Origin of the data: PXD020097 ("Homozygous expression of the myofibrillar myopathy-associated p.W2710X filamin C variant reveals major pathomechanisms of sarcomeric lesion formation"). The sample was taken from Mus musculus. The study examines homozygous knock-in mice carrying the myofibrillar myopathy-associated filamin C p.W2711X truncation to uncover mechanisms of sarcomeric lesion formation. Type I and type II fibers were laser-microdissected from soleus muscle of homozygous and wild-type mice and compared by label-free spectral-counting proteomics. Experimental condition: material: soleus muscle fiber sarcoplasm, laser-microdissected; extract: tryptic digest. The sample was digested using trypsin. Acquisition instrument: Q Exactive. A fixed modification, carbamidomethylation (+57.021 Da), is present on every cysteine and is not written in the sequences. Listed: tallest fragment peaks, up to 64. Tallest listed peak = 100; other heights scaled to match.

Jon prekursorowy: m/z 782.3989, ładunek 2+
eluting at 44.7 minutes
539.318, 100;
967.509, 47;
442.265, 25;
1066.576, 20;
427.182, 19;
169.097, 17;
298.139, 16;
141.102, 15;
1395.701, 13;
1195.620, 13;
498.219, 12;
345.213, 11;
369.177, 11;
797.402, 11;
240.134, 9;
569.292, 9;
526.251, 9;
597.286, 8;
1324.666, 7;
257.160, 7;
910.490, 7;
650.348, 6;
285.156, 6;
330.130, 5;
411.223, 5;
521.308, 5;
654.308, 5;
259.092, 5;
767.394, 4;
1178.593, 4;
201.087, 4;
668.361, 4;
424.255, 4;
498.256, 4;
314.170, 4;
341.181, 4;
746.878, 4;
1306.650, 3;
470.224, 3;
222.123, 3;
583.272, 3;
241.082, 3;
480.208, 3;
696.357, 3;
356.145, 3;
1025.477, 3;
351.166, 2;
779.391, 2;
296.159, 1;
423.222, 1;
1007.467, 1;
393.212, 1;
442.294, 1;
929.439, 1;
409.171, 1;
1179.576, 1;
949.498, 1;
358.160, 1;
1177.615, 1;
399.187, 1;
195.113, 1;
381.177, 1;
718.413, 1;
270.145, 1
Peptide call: APAEEVGIEEPPPTK [firm, 99%]
Mods: none
Precursor mass error: +0.3 ppm
Bonds covered: 12 of 14
From protein: Titin (Ttn, A2ASS6)
Peak labels: 345.213: y3 | 442.265: y4 | 539.318: y5 | 668.361: y6 | 797.402: y7 | 910.490: y8 | 967.509: y9 | 1066.576: y10 | 1195.620: y11 | 1324.666: y12 | 1395.701: y13 | 746.878: y14++ | 169.097: b2 | 240.134: b3 | 369.177: b4 | 498.219: b5 | 597.286: b6 | 654.308: b7 | 767.394: b8 | 1025.477: b10 | 424.255: y4-H2O | 521.308: y5-H2O | 650.348: y6-H2O | 779.391: y7-H2O | 949.498: y9-H2O | 1177.615: y11-H2O | 1178.593: y11-NH3 | 1306.650: y12-H2O | 222.123: b3-H2O | 351.166: b4-H2O | 480.208: b5-H2O | 1007.467: b10-H2O | 141.102: a2 | 341.181: a4 | 470.224: a5 | 569.292: a6 | 195.113: internal PP | 201.087: internal AE | 241.082: internal EE-H2O | 259.092: internal EE | 296.159: internal PPT | 298.139: internal PAE | 330.130: internal AEE | 356.145: internal EEP | 358.160: internal EEV | 393.212: internal PPPT | 427.182: internal PAEE | 526.251: internal PAEEV | 583.272: internal PAEEVG